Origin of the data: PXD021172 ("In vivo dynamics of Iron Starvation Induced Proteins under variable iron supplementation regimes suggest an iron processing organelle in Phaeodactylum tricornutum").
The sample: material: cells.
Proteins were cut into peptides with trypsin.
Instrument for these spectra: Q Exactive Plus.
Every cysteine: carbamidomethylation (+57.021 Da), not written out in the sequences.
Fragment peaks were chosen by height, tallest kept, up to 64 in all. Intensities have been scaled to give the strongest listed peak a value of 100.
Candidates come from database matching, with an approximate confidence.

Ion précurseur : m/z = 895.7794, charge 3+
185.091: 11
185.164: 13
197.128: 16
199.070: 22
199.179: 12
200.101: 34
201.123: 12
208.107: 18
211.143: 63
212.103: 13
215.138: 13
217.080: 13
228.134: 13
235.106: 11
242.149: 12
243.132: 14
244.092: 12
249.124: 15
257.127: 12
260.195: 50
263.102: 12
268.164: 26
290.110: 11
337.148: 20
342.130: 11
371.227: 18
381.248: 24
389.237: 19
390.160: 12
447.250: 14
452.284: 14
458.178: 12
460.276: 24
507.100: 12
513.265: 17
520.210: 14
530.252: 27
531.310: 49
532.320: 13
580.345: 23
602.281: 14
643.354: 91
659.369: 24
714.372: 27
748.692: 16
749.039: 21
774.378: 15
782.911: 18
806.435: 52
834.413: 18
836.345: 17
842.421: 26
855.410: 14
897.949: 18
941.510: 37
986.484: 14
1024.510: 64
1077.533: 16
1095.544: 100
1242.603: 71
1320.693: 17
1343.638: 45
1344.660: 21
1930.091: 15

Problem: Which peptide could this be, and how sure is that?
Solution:
1) FDPLGLAQVGSEQTFAW(diox)FQAAELK: fairly high, 90%

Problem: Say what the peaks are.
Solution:
199.070: internal SE-H2O
200.101: internal AQ
211.143: internal PL
215.138: internal EL-CO
217.080: internal SE
228.134: internal QV
235.106: a2
242.149: internal GLA
243.132: internal EL
249.124: internal TF
260.195: y2
263.102: b2
268.164: internal PLG
290.110: internal AW(diox)
371.227: y3-H2O
381.248: internal PLGL
389.237: y3
452.284: internal PLGLA
460.276: y4
530.252: b5
531.310: y5
580.345: internal PLGLAQ
643.354: b6
659.369: y6
714.372: b7
806.435: y7
941.510: b9
986.484: y17++
1024.510: y8
1077.533: y9-H2O
1095.544: y9
1242.603: y10
1343.638: y11

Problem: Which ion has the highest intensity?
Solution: What appears at m/z 1095.544 is y9, namely the last 9 residues (AWFQAAELK), charge 1+.

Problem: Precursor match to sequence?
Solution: With a calculated m/z of 895.7780, the error comes to +1.5 ppm.

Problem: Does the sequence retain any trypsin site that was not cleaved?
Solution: The peptide contains none.

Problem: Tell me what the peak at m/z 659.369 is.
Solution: m/z: 659.369 | Ion: y6 | Description: the last 6 residues (QAAELK), charge 1+